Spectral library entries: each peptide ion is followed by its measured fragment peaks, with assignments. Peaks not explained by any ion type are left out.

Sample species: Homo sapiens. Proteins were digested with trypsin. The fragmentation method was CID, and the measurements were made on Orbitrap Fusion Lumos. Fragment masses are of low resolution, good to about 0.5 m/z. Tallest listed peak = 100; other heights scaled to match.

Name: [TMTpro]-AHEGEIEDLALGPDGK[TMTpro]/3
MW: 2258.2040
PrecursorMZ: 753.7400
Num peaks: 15
389.25 100 y5²⁺
451.36 27 y1
508.42 6 y2
535.97 4 b7²⁺
593.23 8 b8²⁺
649.84 28 b9²⁺
685.40 82 b10²⁺
720.49 73 y4
721.55 12 y4 13C
741.88 62 b11²⁺
770.44 53 b12²⁺
777.52 81 y5
874.35 6 y14²⁺
890.56 13 y6
943.53 5 y7-H2O
Certainty: near certain